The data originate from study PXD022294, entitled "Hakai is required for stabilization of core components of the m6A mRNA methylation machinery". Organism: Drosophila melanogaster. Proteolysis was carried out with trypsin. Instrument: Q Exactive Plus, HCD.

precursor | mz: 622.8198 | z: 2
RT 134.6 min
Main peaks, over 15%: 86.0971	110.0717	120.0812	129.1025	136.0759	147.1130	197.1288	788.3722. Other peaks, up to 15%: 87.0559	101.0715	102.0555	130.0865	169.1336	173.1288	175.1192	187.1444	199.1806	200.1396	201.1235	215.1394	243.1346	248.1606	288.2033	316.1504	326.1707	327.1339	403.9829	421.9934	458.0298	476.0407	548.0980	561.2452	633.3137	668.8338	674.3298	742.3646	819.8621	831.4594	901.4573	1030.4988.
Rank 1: LTELNLSAC(+125.05)R
Match confidence: 99%
Modifications: N-ethylmaleimide on C9; Molecular formula: C52H89N15O18S; Monoisotopic mass: 1243.6231 Da; Error: +1.6 ppm; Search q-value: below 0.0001; Precursor neutral mass: 1243.625 Da; Order taken from the database: L1-T2, S7-C9
What each peak is: 175.1192 y1, 561.2452 y4, 674.3298 y5, 788.3722 y6, 901.4573 y7, 1030.4988 y8, 215.1394 b2, 197.1288 b2-H2O, 326.1707 b3-H2O, 187.1444 a2, 173.1288 int. LS-CO, 201.1235 int. LS, 243.1346 int. EL, 86.0971 L/I immonium, 87.0559 N immonium, 102.0555 E immonium